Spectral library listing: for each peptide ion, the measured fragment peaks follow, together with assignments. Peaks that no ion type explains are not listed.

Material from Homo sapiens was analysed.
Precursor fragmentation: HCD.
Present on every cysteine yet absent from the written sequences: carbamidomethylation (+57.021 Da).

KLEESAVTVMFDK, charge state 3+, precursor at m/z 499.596
120.08 (5%) (imm. F)
129.10 (25%) (y1-H2O)
130.09 (5%) (y1-NH3)
147.11 (20%) (y1)
242.19 (3%) (b2)
244.13 (5%) (y2-H2O)
262.14 (44%) (y2)
285.15 (4%) (b5-H2O 2+)
332.17 (13%) (int TVM)
353.22 (5%) (b3-H2O)
394.15 (13%) (int MFD)
409.21 (49%) (y3)
417.16 (6%) (int EESA)
429.73 (4%) (b8 2+)
540.25 (100%) (y4)
569.30 (16%) (b5-H2O)
639.32 (39%) (y5)
740.37 (73%) (y6)
821.42 (5%) (y7-H2O)
839.44 (6%) (y7)
840.45 (19%) (b8-H2O)
858.46 (6%) (b8)
Confidence: 0.99